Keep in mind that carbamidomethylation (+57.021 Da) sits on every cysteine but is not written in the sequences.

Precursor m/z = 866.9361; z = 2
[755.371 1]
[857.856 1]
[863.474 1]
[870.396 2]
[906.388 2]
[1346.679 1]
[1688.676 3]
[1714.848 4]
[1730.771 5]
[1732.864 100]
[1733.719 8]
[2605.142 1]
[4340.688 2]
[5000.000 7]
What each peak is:
y8 863.474
y12 1346.679
b6 755.371
b7 +D 870.396
precursor 1732.864
Interpretation: EKERPDDFVSNLAGR [tentative, 60%]
Neutral mass: 1731.858 Da

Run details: The sample was obtained from Adineta vaga. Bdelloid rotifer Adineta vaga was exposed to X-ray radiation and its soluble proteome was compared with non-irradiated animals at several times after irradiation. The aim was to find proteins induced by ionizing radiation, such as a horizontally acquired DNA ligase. Sample conditions: material: whole animal soluble protein extract. The peptides come from proteins digested with trypsin. The mass spectrometer used for acquisition was timsTOF Pro.